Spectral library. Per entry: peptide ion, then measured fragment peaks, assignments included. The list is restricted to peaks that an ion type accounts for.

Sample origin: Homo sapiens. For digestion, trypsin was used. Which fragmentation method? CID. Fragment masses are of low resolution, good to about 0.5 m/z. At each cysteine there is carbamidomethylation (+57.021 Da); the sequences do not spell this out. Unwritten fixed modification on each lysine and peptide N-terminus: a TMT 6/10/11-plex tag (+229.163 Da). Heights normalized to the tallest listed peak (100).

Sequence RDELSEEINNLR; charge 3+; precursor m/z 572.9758
251.24 22 b2(2+)
315.73 42 b3(2+)
402.00 14 y3
415.88 13 b5(2+)
480.32 37 b6(2+)
501.19 13 b2
516.28 29 y4
544.98 67 b7(2+)
567.12 100 precursor-18(3+)
601.47 20 b8(2+)
629.41 34 y5
658.48 36 b9(2+)
715.53 71 b10(2+)
726.39 12 b4-17
758.30 40 y6
771.95 26 b11(2+)
974.52 12 y8
Estimated probability: 99%

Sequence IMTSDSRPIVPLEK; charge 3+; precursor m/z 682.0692
343.30 2 b1
376.27 2 y1
474.30 1 b2
510.99 7 b7(2+)
575.36 1 b3
634.53 100 y9(2+)
665.30 2 b10(2+)
715.46 7 y4
716.46 1 y4 isotope
777.35 37 b5
778.45 11 b5 isotope
835.25 4 b13(2+)
851.76 8 y13(2+)
1024.64 5 y7
1025.68 3 y7 isotope
Estimated probability: 99%